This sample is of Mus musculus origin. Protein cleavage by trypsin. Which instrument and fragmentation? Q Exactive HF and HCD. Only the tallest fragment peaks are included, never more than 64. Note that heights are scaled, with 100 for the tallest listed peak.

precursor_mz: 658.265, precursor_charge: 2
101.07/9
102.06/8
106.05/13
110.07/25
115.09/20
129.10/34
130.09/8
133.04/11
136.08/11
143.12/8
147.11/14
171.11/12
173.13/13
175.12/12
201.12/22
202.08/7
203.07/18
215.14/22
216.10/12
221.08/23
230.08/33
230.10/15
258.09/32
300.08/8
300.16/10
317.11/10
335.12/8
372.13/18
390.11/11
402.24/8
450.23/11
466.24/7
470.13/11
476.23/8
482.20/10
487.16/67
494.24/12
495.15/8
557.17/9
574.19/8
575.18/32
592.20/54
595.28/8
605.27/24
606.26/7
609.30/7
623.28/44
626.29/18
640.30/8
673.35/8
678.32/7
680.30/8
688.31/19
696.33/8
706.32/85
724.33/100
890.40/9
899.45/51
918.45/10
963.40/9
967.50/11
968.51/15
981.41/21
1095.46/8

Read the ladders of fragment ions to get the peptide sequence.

Neutral mass 1314.515 Da (precursor m/z 658.265, 2+).

Beginning at water plus a proton (19.018), read the y ions from the C-terminus:
y1 106.05: +87.03 = S
y2 221.08: +115.03 = D
y3 335.12: +114.04 = N
y4 495.15: +160.03 = C(+57.02)
y5 592.20: +97.05 = P
What is left from the last y ion to MH+: 723.32 = an unread stretch

Take a proton (1.007) as the start and read the b series from the N-terminus:
b ion 494.24: +493.23 = an unread stretch
b ion 623.28: +129.04 = E
b ion 724.33: +101.05 = T
b ion 981.41: +257.08 = a gap that may be C(+57.02) + P (this step gives no order)
b ion 1095.46: +114.05 = N
From the final b ion to the full peptide (MH+, water subtracted): 202.05 = a gap that may be D + S (this step gives no order)

Together the steps give <493.23>ETPC(cam)NDS, with each open stretch written as its mass.

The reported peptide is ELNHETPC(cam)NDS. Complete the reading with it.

ELNH weighs 493.228, for the gap of 493.23.
Its calculated mass is 1314.515 Da, and the precursor gives 1314.515.

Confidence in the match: very strong, 99%
Fragment ions: 102.06 (a1+), 106.05 (y1+), 110.07 (imm(H)), 133.04 (imm(C(cam))), 202.08 (int(ND-CO)), 203.07 (y2-H2O+), 215.14 (a2+), 221.08 (y2+), 230.08 (int(ND)), 230.10 (int(PC(cam)-CO)), 258.09 (int(PC(cam))), 317.11 (y3-H2O+), 335.12 (y3+), 372.13 (int(PC(cam)N)), 390.11 (int(C(cam)ND)), 466.24 (a4+), 476.23 (b4-H2O+), 482.20 (b8-H2O++), 487.16 (int(PC(cam)ND)), 494.24 (b4+), 495.15 (y4+), 574.19 (y5-H2O+), 575.18 (y5-NH3+), 592.20 (y5+), 595.28 (a5+), 605.27 (b5-H2O+), 623.28 (b5+), 696.33 (a6+), 706.32 (b6-H2O+), 724.33 (b6+), 963.40 (b8-H2O+), 981.41 (b8+), 1095.46 (b9+)